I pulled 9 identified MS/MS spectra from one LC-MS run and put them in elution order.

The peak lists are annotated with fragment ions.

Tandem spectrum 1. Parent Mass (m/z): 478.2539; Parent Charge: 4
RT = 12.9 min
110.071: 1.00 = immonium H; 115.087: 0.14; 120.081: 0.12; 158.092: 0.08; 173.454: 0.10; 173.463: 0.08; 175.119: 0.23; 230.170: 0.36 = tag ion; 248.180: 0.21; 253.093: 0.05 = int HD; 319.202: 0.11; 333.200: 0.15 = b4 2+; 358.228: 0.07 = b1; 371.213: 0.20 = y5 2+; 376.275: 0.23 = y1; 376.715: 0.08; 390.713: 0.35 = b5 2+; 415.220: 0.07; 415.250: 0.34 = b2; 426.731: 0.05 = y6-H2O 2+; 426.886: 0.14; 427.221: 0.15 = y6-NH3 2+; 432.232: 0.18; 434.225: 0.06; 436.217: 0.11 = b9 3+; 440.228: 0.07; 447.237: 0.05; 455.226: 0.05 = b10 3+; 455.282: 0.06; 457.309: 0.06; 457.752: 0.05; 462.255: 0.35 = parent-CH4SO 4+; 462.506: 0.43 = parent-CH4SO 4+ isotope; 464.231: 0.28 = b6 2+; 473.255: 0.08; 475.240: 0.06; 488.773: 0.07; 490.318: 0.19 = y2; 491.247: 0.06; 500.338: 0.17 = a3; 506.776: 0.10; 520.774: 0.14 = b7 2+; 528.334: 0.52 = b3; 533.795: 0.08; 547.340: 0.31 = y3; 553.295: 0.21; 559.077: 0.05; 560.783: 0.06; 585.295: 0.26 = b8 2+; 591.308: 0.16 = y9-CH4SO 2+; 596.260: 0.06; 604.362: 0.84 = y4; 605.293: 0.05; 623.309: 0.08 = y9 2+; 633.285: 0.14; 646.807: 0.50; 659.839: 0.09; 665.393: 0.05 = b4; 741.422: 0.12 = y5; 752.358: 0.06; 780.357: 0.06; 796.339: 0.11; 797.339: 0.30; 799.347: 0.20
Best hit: [TMT6plex]-QGIHDM[Oxidation]LEHGGNK[TMT6plex]
Estimated confidence: 99%
From protein: Parkin coregulated gene protein (PACRG, Q96M98)
Taxon: Homo sapiens

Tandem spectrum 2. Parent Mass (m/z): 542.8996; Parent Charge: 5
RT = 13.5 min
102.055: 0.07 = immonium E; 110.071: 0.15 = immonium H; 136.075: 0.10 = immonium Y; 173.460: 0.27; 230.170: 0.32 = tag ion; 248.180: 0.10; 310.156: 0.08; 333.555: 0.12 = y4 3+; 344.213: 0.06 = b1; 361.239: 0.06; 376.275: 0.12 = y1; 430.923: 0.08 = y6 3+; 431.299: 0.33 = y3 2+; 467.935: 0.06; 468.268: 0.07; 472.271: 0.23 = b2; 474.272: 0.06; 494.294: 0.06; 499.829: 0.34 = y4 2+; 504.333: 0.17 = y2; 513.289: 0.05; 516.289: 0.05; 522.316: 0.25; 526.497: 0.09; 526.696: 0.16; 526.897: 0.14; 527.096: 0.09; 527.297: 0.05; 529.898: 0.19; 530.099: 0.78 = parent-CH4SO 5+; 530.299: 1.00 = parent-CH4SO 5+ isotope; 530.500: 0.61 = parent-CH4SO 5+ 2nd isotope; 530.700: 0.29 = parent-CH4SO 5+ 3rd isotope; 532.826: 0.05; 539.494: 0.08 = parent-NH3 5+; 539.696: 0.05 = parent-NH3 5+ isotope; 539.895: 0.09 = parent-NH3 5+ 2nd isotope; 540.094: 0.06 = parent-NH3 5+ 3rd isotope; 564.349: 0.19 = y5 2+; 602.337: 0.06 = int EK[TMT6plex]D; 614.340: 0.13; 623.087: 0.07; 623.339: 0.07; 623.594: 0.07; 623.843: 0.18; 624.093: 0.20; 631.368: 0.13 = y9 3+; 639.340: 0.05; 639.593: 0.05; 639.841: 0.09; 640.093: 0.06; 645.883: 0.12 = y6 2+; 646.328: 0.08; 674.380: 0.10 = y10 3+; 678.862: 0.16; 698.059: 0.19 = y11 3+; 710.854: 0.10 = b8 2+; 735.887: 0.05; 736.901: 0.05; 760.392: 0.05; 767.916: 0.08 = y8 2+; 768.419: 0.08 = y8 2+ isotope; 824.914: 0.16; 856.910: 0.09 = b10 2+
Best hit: [TMT6plex]-NQM[Oxidation]AEK[TMT6plex]DEYEHK[TMT6plex]QK[TMT6plex]
Estimated confidence: 99%
From protein: Heat shock-related 70 kDa protein 2 (HSPA2, P54652)
Taxon: Homo sapiens

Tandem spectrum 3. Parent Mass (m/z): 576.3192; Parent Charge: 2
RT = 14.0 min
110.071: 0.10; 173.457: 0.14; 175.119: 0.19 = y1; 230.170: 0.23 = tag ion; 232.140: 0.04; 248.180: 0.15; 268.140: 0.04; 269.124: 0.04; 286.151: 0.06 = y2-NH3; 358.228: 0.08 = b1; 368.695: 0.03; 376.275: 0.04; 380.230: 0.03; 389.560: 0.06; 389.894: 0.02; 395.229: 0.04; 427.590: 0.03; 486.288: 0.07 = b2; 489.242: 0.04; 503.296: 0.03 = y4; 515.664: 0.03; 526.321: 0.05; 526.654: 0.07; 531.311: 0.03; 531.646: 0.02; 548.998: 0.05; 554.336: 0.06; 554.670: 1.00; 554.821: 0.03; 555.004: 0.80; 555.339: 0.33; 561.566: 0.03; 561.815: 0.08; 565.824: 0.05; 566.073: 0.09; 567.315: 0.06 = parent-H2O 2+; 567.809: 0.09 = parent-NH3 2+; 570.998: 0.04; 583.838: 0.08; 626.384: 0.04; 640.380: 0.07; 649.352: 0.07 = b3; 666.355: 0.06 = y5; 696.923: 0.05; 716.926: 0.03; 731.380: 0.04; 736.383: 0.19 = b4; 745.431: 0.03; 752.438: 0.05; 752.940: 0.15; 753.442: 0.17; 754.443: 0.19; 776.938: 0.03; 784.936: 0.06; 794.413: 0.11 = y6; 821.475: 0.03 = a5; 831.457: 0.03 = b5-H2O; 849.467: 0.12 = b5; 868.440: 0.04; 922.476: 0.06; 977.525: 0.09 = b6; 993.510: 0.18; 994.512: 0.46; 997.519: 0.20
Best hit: [TMT6plex]-QQYSIQR
Estimated confidence: 99%
From protein: Ubiquitin-protein ligase E3C (UBE3C, Q15386)
Taxon: Homo sapiens

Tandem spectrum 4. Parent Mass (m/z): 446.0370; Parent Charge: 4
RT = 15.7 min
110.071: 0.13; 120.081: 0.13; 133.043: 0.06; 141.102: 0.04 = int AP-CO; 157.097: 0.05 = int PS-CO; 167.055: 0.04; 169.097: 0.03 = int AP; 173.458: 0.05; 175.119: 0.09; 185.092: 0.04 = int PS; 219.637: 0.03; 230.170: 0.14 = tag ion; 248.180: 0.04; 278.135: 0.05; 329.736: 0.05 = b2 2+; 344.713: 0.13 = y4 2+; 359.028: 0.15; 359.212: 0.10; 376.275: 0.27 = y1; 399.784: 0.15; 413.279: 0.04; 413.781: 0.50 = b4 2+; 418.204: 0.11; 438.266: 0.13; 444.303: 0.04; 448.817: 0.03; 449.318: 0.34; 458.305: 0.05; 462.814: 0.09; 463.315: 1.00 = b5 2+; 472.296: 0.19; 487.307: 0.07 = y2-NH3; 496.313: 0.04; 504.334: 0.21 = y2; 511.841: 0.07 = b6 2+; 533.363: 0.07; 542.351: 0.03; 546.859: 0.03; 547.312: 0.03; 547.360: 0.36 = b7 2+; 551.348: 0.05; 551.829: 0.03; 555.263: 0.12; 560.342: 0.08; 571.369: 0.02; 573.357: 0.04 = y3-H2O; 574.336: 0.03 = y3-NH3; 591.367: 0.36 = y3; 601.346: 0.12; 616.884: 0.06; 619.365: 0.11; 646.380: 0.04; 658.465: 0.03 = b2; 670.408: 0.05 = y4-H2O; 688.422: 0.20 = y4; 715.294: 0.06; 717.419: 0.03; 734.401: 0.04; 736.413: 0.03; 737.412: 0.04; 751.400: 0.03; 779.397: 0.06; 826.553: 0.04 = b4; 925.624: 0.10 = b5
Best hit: [TMT6plex]-K[TMT6plex]APAVPAPSQK[TMT6plex]
Estimated confidence: 99%
From protein: Golgi-associated RAB2 interactor protein 5B (GARIN5B, Q8N5Q1)
Taxon: Homo sapiens

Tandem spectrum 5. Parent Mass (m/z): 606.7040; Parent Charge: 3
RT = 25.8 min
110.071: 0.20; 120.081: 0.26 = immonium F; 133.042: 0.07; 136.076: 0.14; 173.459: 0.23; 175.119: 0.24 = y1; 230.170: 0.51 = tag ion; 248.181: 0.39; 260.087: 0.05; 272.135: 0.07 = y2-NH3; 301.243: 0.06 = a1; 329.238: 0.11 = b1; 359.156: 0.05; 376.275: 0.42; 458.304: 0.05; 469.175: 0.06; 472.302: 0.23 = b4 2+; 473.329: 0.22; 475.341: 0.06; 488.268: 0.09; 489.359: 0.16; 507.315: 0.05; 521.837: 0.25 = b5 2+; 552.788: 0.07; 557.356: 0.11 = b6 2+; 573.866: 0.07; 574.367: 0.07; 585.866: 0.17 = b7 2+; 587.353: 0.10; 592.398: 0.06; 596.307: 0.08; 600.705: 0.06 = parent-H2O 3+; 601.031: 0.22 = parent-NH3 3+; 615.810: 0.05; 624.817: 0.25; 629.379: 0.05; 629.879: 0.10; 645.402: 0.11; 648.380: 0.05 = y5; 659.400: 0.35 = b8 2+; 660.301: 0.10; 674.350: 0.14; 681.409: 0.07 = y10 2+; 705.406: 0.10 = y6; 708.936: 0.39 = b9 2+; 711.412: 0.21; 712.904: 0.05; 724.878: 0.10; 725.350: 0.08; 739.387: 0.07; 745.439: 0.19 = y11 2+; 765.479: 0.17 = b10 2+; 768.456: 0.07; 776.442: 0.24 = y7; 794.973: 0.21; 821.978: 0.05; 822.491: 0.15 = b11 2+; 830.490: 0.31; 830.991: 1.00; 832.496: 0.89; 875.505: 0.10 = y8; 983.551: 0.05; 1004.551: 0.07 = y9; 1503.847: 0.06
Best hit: [TMT6plex]-VQK[TMT6plex]EVAGFVLNR
Estimated confidence: 99%
From protein: Lambda-crystallin homolog (CRYL1, Q9Y2S2)
Taxon: Homo sapiens

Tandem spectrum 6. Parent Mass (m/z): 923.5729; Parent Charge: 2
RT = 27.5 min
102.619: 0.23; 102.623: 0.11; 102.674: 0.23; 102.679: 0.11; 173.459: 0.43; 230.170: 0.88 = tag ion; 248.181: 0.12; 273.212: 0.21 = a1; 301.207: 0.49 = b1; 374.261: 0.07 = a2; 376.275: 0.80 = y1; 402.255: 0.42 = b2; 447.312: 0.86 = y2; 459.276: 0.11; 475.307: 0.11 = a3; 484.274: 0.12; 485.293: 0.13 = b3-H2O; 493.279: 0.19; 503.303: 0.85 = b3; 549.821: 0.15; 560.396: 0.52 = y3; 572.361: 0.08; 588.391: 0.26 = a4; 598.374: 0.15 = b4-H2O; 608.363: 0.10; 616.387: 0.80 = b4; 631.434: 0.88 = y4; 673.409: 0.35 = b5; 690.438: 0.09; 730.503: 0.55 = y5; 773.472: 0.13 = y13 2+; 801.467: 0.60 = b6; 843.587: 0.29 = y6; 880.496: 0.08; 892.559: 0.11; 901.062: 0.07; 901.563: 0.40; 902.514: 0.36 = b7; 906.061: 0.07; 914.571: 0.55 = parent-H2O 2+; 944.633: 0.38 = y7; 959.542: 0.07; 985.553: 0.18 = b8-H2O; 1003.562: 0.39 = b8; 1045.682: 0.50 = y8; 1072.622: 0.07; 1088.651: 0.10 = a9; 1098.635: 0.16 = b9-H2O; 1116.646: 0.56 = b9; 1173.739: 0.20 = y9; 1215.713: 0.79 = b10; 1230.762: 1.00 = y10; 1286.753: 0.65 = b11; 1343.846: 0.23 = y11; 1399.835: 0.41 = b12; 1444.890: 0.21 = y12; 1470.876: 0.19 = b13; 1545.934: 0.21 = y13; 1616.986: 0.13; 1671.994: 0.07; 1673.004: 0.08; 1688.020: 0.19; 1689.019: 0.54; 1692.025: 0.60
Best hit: [TMT6plex]-ATTIGQTTLVAIAK[TMT6plex]
Estimated confidence: 99%
From protein: Nuclear pore membrane glycoprotein 210-like (NUP210L, Q5VU65)
Taxon: Homo sapiens

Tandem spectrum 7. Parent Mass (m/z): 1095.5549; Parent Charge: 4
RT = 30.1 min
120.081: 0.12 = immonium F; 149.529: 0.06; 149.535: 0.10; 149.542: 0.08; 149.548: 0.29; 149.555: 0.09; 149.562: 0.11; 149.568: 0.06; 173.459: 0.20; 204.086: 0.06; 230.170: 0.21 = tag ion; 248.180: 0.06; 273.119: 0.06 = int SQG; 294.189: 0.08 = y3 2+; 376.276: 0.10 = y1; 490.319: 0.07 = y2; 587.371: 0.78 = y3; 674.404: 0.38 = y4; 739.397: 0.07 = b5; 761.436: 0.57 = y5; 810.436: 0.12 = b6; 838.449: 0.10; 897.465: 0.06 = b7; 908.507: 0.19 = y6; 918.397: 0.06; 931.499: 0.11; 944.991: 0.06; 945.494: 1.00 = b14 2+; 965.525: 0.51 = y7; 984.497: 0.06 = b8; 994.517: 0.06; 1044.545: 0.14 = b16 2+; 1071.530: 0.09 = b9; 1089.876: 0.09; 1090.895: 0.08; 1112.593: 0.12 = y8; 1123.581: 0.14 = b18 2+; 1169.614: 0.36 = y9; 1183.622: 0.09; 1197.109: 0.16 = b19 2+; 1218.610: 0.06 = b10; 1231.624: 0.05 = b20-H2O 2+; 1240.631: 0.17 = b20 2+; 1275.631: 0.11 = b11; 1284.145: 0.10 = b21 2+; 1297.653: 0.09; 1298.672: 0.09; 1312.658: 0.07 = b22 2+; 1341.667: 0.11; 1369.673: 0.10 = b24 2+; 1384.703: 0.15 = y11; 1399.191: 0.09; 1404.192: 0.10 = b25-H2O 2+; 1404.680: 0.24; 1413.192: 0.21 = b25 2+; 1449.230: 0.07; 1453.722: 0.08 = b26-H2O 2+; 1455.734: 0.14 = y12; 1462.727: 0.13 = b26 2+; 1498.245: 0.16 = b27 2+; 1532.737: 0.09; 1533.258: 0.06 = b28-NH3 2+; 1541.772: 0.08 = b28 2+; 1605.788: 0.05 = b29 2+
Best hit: [TMT6plex]-TFGGFASSSFGEQK[TMT6plex]PTGTFSSGGGSVASQGFGFSSPNK[TMT6plex]
Estimated confidence: 99%
From protein: Nuclear pore complex protein Nup214 (NUP214, P35658)
Taxon: Homo sapiens

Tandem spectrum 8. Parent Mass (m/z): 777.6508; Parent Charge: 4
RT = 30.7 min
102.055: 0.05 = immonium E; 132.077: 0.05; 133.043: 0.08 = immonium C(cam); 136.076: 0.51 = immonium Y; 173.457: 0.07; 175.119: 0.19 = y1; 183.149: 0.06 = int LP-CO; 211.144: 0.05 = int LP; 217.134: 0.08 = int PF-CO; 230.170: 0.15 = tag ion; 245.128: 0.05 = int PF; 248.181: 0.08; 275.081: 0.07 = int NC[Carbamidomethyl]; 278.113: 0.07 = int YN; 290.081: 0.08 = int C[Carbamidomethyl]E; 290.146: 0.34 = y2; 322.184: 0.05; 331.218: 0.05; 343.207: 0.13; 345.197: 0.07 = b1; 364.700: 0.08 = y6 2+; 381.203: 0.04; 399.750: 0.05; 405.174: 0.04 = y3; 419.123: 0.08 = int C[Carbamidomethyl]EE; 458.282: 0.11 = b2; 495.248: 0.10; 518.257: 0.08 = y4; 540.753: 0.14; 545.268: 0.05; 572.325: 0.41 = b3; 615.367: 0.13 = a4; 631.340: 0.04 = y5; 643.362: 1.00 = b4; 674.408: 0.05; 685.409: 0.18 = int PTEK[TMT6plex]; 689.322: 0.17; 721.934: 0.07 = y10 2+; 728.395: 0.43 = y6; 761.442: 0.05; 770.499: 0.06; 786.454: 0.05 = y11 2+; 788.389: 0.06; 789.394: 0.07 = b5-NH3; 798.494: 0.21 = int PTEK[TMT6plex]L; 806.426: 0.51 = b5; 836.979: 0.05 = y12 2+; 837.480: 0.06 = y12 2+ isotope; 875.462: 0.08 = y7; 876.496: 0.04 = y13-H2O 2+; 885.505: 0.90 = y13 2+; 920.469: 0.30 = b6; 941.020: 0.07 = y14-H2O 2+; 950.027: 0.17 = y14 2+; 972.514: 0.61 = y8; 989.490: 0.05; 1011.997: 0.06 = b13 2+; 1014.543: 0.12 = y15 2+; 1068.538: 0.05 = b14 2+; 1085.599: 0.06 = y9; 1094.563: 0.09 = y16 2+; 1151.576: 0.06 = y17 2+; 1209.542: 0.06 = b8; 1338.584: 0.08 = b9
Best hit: [TMT6plex]-DINAYNC[Carbamidomethyl]EEPTEK[TMT6plex]LPFPIIDDR
Estimated confidence: 99%
From protein: Peroxiredoxin-6 (PRDX6, P30041)
Taxon: Homo sapiens

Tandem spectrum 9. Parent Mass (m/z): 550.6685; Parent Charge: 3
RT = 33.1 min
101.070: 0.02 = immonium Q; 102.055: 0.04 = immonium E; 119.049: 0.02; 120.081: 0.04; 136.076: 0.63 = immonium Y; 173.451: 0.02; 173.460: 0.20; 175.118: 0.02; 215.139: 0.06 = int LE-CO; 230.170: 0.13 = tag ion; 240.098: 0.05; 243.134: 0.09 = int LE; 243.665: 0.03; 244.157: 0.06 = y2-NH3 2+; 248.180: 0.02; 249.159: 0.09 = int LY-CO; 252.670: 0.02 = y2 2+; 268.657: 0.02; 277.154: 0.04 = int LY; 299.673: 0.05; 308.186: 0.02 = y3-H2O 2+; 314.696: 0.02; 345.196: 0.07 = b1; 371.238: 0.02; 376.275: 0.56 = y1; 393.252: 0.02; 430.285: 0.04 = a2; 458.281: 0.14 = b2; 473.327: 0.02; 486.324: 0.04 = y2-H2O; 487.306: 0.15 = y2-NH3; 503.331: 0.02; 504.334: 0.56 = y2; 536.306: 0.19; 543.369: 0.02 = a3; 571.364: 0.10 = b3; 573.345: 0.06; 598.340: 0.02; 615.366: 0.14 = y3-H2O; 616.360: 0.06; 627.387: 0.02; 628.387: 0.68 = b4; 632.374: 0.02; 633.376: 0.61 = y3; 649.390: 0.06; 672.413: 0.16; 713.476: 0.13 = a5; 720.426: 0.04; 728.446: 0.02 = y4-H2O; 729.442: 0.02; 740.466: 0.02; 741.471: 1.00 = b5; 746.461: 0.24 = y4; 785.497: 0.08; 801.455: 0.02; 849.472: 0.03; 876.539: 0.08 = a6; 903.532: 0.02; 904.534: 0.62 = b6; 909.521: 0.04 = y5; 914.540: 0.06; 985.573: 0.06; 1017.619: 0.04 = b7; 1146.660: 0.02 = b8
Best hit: [TMT6plex]-DIIGLYLEQK[TMT6plex]
Estimated confidence: 99%
From protein: Sterile alpha motif domain-containing protein 15 (SAMD15, Q9P1V8)
Taxon: Homo sapiens

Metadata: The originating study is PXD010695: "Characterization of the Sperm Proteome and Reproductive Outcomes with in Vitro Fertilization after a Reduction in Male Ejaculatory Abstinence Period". Sample source (organism): Homo sapiens. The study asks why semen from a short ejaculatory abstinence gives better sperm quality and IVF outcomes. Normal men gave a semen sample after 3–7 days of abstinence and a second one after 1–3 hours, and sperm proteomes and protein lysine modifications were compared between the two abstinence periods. Conditions of this sample: material: sperm from semen; clinical group: normal. Enzyme: trypsin. Precursors were fragmented using HCD; instrument: Orbitrap Fusion.